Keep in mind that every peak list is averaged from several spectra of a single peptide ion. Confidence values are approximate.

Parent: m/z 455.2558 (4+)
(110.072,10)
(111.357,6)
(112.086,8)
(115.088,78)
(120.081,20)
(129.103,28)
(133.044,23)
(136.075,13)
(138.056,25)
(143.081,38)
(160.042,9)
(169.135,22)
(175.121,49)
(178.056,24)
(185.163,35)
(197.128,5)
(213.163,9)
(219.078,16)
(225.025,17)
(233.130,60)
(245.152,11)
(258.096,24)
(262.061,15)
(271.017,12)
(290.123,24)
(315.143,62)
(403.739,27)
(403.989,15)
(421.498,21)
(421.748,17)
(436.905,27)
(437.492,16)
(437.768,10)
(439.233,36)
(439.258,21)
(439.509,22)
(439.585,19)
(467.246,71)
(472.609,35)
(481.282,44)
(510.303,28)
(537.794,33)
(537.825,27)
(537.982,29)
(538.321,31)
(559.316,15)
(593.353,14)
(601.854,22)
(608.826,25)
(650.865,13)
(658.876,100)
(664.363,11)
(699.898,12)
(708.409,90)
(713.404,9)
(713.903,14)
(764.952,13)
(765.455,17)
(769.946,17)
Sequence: AAM(ox)IVNQLSKKEASRR, probability 0.99
Modified residues: oxidation on M3; Calculated mass: 1816.9942 Da; Intensity explained: 50%; Cleavages seen: 11 of 15; From protein: Junction plakoglobin (JUP, P14923); Residues: 162-177
Fragment assignments:
175.121 → y1
245.152 → y4^2
437.768 → y7^2
481.282 → y8^2
537.825 → y9^2
601.854 → y10^2
658.876 → y11^2
439.585 → y11^3
708.409 → y12^2
472.609 → y12^3
764.952 → y13^2
510.303 → y13^3
559.316 → y14^3
437.492 → y15^4
143.081 → b2
699.898 → y12-NH3^2
115.088 → a2
439.258 → precursor-CH4SO^4
185.163 → int IV-CO
213.163 → int IV
219.078 → int AM(ox)
112.086 → R-NH3 immonium
439.509 → precursor-CH4SO^4 iso1
538.321 → y9^2 iso1
765.455 → y13^2 iso1

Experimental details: Taxon: Homo sapiens. For these spectra the fragmentation method was HCD.